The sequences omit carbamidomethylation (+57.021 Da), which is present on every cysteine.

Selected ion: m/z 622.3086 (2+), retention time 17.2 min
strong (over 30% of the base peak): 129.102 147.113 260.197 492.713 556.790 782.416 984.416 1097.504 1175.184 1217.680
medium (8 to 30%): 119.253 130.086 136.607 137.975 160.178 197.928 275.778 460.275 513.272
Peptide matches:
* MSDKGHQEALK	0.99
Formula: C51H86N16O18S | Precursor error: -0.0 ppm | Matched intensity: 75% | Source protein: DUF4202 domain-containing protein (Fjoh_4626, A5FAZ1) | Precursor neutral mass: 1242.603 Da | Order taken from the database: D3-K4, G5-Q7, E8-A9
Annotated peaks:
- y1, 147.113
- y2, 260.197
- y4, 460.275
- y7, 782.416
- y9^2, 513.272
- y10^2, 556.790
- b9, 984.416
- b9^2, 492.713
- b10, 1097.504
- y1-H2O, 129.102
- y1-NH3, 130.086

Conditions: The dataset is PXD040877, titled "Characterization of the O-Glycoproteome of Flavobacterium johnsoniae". Biological source: Flavobacterium johnsoniae UW101. Experimental condition: strain: UW101; extract: SDS-PAGE gel bands, trypsin digest. Digested with trypsin. The mass spectrometer used for acquisition was Orbitrap Fusion Lumos.